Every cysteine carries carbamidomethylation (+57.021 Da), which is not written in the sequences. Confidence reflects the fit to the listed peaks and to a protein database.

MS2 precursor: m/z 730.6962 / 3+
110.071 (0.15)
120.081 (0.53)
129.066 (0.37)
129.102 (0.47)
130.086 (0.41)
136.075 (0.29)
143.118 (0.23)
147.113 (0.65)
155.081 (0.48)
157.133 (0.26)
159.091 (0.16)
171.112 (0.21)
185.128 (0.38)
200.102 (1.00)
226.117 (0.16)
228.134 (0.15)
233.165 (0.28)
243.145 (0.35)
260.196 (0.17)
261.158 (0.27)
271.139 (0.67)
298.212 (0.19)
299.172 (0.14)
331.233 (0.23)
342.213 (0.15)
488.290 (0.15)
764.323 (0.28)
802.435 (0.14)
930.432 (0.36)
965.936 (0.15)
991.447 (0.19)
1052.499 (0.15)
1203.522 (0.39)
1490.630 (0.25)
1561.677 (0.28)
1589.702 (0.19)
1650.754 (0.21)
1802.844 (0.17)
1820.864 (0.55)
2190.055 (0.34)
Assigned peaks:
200.102 → b3
271.139 → b4
147.113 → y1
1820.864 → y18
129.102 → y1-H2O
130.086 → y1-NH3
1203.522 → b13
185.128 → IA internal
129.066 → b2
243.145 → a4
2190.055 → prec
764.323 → b9
157.133 → IA-CO internal
143.118 → AV-CO internal
331.233 → y3
171.112 → AV internal
1650.754 → y16
991.447 → b11
1802.844 → y18-H2O
260.196 → y2
228.134 → IN internal
299.172 → GAAV internal
Top hit: AGAAVGIADINPDAAQATVDAIK + a calcium ion in place of two protons (+37.947 Da) (site open)
ID confidence: high, 90%
Close rivals: none found

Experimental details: The protein sample was treated with trypsin for digestion. Data were collected on Q Exactive. Fragment m/z values are singly charged equivalents where a charge could be assigned, and as recorded otherwise.